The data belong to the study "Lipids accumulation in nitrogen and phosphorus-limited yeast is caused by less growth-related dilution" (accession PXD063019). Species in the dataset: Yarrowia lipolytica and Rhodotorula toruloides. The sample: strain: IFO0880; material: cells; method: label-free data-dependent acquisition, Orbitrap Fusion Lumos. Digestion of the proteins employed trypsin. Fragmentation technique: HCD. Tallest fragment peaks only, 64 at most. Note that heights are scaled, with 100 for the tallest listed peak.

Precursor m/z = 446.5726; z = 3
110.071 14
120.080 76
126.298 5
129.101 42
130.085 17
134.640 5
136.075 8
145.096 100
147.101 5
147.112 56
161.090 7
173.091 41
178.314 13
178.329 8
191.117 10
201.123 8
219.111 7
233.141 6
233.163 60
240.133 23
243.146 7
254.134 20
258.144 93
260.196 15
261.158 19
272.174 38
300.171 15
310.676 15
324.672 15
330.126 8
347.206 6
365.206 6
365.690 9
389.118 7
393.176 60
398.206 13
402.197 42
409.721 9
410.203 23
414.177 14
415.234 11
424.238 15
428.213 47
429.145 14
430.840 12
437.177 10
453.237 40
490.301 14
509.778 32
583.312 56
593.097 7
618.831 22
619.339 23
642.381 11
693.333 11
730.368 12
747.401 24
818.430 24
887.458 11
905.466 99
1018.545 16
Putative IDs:
#1 TAFLSAQETNKK (prob. 0.99)
Modified residues: none
Theoretical neutral mass: 1336.6987 Da
Error: -2.0 ppm
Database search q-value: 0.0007
Order not shown by the fragments: T9-K11
Fragment ions: 147.112 y1, 490.301 y4, 619.339 y5, 747.401 y6, 818.430 y7, 409.721 y7++, 905.466 y8, 453.237 y8++, 1018.545 y9, 509.778 y9++, 583.312 y10++, 618.831 y11++, 173.091 b2, 129.101 y1-H2O, 130.085 y1-NH3, 730.368 y6-NH3, 365.690 y6-NH3++, 887.458 y8-H2O, 415.234 b4-H2O, 145.096 a2, 191.117 AF-CO internal, 201.123 LS internal, 219.111 AF internal, 233.163 FL-CO internal, 243.146 NK internal, 261.158 FL internal, 120.080 Imm-F